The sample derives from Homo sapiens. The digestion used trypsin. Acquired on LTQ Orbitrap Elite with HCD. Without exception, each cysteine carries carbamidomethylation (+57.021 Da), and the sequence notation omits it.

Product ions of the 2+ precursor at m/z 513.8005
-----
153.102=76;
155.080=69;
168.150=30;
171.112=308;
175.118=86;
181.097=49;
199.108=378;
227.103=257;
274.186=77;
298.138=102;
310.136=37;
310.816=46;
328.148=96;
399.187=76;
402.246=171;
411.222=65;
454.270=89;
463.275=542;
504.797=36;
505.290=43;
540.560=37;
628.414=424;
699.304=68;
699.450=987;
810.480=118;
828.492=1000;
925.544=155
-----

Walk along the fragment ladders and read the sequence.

Since the precursor at m/z 513.8005 has charge 2+, its neutral mass is 1025.586 Da.

y-ion ladder, read starting at the C-terminus, from H2O plus a proton (19.018):
y1 175.118: +156.100 = R
y2 274.186: +99.068 = V
y3 402.246: +128.060 = Q
y5 628.414: +226.168 = possibly L/I + L/I
y6 699.450: +71.036 = A
y7 828.492: +129.042 = E
y8 925.544: +97.052 = P
What is left from the last y ion to MH+: 101.05 = T

b ions in order from the N-terminus, measured from a proton (1.007):
b2 199.108: +198.101 = a gap (could be P + T, in either order)
b3 328.148: +129.040 = E
b4 399.187: +71.039 = A

What the steps support is TPEA{226.168}QVR; they leave the rest open.

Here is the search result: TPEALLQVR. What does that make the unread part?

LL weighs 226.168, for the gap of 226.168.
The whole peptide comes to 1025.587 Da, against 1025.586 measured.

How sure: 99%
Identified fragments:
| m/z | ion |
|---|---|
| 171.112 | a2 |
| 175.118 | y1 |
| 181.097 | b2-H2O |
| 199.108 | b2 |
| 227.103 | int PE |
| 274.186 | y2 |
| 298.138 | int PEA |
| 310.136 | b3-H2O |
| 328.148 | b3 |
| 399.187 | b4 |
| 402.246 | y3 |
| 411.222 | int PEAL |
| 454.270 | y8-H2O^2 |
| 463.275 | y8^2 |
| 504.797 | prec-H2O^2 |
| 505.290 | prec-NH3^2 |
| 628.414 | y5 |
| 699.450 | y6 |
| 810.480 | y7-H2O |
| 828.492 | y7 |
| 925.544 | y8 |